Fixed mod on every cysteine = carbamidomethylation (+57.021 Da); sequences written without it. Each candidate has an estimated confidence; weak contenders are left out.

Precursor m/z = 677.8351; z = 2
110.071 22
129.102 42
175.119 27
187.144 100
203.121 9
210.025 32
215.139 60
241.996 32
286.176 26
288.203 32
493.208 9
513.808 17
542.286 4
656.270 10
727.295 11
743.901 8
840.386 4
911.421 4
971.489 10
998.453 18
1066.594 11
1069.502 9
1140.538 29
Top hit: TLAASALAYCEGK
Match probability: 0.99
PTMs: only the fixed ones; Monoisotopic mass: 1353.6599 Da; Precursor mass error: -3.1 ppm; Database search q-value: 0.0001; Protein's organism: Pseudomonas putida; Order not shown by the fragments: T1-L2, C10-K13
Labelled peaks: y(1)-H2O (129.102) | a(2) (187.144) | b(2) (215.139) | b(3) (286.176) | y(4) (493.208) | y(5) (656.270) | y(6) (727.295) | y(7) (840.386) | y(8) (911.421) | y(9) (998.453) | y(10) (1069.502) | y(11) (1140.538)

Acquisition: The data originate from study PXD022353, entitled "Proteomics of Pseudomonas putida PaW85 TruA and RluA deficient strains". The specimen is from Pseudomonas putida KT2440. The sample: strain: PaW85 (KT2440 isogenic); material: whole cells; genotype: truA deletion; medium: M9 glucose + casamino acids; time: mid-log phase. For digestion, trypsin was used. The experiment used LTQ Orbitrap XL as its mass spectrometer.